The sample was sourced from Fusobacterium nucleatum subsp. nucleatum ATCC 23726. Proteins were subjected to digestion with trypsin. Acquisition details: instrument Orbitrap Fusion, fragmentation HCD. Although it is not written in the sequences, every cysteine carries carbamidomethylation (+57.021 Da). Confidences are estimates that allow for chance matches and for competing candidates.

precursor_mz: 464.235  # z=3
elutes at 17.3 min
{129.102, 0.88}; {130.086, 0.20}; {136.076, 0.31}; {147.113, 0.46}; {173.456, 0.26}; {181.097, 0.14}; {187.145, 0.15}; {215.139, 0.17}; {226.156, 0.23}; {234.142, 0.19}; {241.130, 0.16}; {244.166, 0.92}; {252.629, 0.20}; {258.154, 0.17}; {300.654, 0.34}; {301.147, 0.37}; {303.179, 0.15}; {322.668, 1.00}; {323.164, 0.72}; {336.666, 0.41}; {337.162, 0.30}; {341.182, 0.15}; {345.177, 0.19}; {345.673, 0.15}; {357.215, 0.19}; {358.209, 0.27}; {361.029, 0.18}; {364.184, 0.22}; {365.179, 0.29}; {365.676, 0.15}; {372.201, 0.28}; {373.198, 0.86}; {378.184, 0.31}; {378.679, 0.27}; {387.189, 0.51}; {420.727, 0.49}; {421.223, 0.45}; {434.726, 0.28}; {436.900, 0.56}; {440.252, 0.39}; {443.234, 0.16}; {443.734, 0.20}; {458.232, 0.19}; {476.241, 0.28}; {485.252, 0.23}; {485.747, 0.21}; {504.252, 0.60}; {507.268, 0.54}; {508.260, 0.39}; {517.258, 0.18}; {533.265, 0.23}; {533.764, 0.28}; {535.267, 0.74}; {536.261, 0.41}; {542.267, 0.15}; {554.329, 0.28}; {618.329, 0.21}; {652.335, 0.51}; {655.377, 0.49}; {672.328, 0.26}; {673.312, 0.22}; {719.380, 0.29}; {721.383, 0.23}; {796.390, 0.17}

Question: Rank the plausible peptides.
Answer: TRNYHTLM(ox)NPK (confident, 99%)

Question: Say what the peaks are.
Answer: 244.166 is y2, 129.102 is y1-H2O, 535.267 is b4, 507.268 is a4, 387.189 is b6^2, 655.377 is y6-CH4SO, 147.113 is y1, 336.666 is b5^2, 136.076 is imm Y, 378.184 is b6-H2O^2, 719.380 is y6, 434.726 is b7-H2O^2, 554.329 is y5-CH4SO, 372.201 is b3, 378.679 is b6-NH3^2, 358.209 is y3, 672.328 is b5, 226.156 is y2-H2O, 618.329 is y5, 130.086 is y1-NH3, 443.734 is b7^2, 458.232 is precursor-H2O^3, 517.258 is b8^2, 258.154 is b2, 241.130 is b2-NH3, 341.182 is y3-NH3

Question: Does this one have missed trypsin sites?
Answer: The sequence shows 1: after R2.

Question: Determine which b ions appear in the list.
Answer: b2, b3, b4, b5, b6, b7 and b8.

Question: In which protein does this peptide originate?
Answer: Major outer membrane protein (HMPREF0397_1003, D5RCR8), residues 112 to 122.

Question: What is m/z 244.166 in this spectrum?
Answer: The peak at m/z 244.166 is y2: the last 2 residues (PK), charge 1+.